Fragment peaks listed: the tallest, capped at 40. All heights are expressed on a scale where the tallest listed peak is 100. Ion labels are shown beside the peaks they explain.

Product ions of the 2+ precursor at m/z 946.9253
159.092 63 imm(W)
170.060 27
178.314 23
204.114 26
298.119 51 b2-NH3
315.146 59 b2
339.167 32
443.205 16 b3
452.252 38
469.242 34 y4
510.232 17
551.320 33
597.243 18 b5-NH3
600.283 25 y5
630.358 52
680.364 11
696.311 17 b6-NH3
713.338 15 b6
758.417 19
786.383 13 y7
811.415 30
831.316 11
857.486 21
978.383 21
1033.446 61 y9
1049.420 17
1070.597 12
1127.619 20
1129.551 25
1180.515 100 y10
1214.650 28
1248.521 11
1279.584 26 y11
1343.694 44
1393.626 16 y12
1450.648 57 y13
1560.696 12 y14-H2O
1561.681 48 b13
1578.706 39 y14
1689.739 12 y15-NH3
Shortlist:
  WQQGNVFSC(+57.02)SVMHEAL, probability 0.99
Modified residues: carbamidomethylation on C9 | Chemical formula: C82H121N23O25S2 | Monoisotopic mass: 1891.8345 Da | Error: +0.8 ppm | Matched intensity: 57% | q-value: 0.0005 | Precursor neutral mass: 1891.836 Da | Peptide ends: one end was not made by the enzyme | Order not fixed by the main ion series: W1-Q2, S8-C9, S10-V11, E14-L16

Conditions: The specimen is from Homo sapiens. Sample conditions: method: Orbitrap Fusion Lumos, trypsin digest, EThcD. Cleaved with trypsin. Precursor fragmentation: HCD.